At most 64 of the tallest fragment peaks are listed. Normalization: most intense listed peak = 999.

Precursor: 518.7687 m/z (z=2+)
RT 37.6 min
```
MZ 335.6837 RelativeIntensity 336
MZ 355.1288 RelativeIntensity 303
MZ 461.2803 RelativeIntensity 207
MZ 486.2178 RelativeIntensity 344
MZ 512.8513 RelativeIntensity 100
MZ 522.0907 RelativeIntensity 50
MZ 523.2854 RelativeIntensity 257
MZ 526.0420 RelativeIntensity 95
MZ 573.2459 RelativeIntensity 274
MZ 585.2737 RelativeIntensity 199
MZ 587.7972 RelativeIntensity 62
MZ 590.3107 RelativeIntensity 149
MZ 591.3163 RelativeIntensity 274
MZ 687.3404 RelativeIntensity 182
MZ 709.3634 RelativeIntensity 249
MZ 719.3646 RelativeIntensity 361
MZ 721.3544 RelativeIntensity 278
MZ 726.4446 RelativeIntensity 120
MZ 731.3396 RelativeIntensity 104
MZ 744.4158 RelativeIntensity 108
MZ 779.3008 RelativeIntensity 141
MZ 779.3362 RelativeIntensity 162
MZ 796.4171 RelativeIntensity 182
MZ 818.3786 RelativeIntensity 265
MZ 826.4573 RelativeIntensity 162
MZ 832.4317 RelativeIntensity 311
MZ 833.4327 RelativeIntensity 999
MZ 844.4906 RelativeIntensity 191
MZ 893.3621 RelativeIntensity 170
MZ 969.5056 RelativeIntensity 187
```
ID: GFLEENVTK [99%]
Mods: none; Elemental formula: C46H73N11O16; Calculated mass: 1035.5237 Da; Precursor mass error: -0.8 ppm; Cleavages seen: 4 of 8; Neutral mass: 1035.523 Da
Peak annotations:
ion	m/z
y6	719.3646
y7	832.4317
y4	461.2803
y5	590.3107

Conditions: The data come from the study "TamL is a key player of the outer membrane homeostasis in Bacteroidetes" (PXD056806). This sample is of Flavobacterium johnsoniae origin. Conditions of this sample: medium: CYE medium. Cleaved with trypsin. Measurements were performed with timsTOF Pro as the instrument.